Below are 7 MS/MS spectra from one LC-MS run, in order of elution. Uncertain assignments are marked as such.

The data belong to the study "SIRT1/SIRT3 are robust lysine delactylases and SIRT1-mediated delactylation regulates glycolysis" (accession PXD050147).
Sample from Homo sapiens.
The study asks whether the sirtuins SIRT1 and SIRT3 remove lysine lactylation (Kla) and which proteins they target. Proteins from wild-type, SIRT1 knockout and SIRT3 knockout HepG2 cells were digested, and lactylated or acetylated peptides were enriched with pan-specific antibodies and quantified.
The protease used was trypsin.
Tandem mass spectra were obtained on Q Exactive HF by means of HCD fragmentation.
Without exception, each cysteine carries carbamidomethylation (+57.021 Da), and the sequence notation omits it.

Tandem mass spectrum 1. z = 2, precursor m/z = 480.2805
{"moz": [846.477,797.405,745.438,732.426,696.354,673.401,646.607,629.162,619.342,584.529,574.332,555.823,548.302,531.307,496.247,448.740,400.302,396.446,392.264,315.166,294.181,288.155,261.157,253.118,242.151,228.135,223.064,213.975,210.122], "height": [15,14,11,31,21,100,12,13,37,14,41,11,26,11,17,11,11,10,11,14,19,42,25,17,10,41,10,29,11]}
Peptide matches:
- INLASK(lac)NK: good, 85%
Calculated mass: 958.5447 Da
Cleavages seen: 5 of 7
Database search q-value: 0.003
Source protein: Lamina-associated polypeptide 2, isoform alpha (TMPO, P42166)
Residues: 660-667
Observed mass: 958.546 Da
Peak assignments:
210.122 → b2-H2O+
228.135 → b2+
261.157 → y2+
548.302 → y4+
619.342 → y5+
732.426 → y6+
846.477 → y7+

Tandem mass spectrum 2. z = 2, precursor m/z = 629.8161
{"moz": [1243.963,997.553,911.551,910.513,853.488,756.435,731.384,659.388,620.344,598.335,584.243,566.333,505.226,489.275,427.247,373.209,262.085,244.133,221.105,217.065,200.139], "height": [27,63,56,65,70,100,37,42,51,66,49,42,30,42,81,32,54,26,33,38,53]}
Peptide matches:
- M(ox)NSGPPGLGGK(lac)R: good, 90%
Calculated mass: 1257.6136 Da
Cleavages seen: 6 of 11
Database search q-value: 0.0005
Source protein: Ribosome biogenesis regulatory protein homolog (RRS1, Q15050)
Residues: 342-353
Observed mass: 1257.618 Da
Peak assignments:
262.085 → b2+
427.247 → y8++
489.275 → y4+
659.388 → y6+
756.435 → y7+
853.488 → y8+
910.513 → y9+
997.553 → y10+

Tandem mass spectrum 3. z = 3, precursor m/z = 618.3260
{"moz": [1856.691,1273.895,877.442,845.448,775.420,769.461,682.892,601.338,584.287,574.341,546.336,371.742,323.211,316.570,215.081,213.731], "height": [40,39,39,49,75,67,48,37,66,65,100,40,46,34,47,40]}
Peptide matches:
- VGM(ox)ADANSPPKPLSK(lac)PR: speculative, 30%
Observed mass: 1851.956 Da
Peak assignments:
546.336 → y9++
769.461 → y6+
775.420 → y14++
845.448 → y16-CH4SO++
877.442 → y16++

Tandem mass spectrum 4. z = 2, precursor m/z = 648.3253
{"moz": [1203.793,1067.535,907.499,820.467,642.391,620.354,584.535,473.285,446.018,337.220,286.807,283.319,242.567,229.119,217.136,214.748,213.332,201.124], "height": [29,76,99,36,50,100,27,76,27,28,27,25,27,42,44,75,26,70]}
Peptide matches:
- VECSK(lac)FGQIR: fair, 75%
Observed mass: 1294.636 Da
Peak assignments:
201.124 → a2+
229.119 → b2+
473.285 → y4+
620.354 → y5+
820.467 → y6+
907.499 → y7+
1067.535 → y8+

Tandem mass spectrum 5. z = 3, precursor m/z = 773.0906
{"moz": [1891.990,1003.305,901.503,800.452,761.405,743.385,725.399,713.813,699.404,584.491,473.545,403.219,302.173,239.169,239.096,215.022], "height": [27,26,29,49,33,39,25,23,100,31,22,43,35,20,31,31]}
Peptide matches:
- TK(lac)TSSLAPVVGTTTTTPSPSAIK: tentative, 40%
Observed mass: 2316.250 Da
Peak assignments:
302.173 → b2+
403.219 → b3+
699.404 → y7+
761.405 → b7+
800.452 → y8+
901.503 → y9+

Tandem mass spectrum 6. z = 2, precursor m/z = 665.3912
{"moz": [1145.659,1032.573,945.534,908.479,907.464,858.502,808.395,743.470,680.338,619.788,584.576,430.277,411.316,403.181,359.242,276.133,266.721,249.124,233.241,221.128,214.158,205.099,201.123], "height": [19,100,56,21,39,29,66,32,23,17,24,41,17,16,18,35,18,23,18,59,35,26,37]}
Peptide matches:
- LALSSDK(lac)IAALR: good, 90%
Calculated mass: 1328.7664 Da
Cleavages seen: 7 of 11
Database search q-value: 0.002
Source protein: COMM domain-containing protein 8 (COMMD8, Q9NX08)
Residues: 126-137
Observed mass: 1328.768 Da
Peak assignments:
359.242 → y3+
403.181 → internal-SDK(lac)
430.277 → y4+
743.470 → y6+
858.502 → y7+
945.534 → y8+
1032.573 → y9+
1145.659 → y10+

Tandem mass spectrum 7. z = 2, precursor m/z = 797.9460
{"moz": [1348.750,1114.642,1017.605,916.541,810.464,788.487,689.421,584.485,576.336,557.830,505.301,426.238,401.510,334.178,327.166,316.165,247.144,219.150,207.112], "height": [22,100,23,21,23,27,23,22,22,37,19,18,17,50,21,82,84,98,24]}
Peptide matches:
- FVSFPTQVLAK(lac)ASK: good, 85%
Calculated mass: 1593.8766 Da
Cleavages seen: 9 of 13
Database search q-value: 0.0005
Source protein: Adenosine 3'-phospho 5'-phosphosulfate transporter 1 (SLC35B2, Q8TB61)
Residues: 206-219
Observed mass: 1593.877 Da
Peak assignments:
219.150 → a2+
247.144 → b2+
316.165 → b3-H2O+
327.166 → internal-PTQ
334.178 → b3+
426.238 → internal-PTQV
505.301 → y4+
557.830 → y10++
576.336 → y5+
689.421 → y6+
788.487 → y7+
916.541 → y8+
1017.605 → y9+
1114.642 → y10+
1348.750 → y12+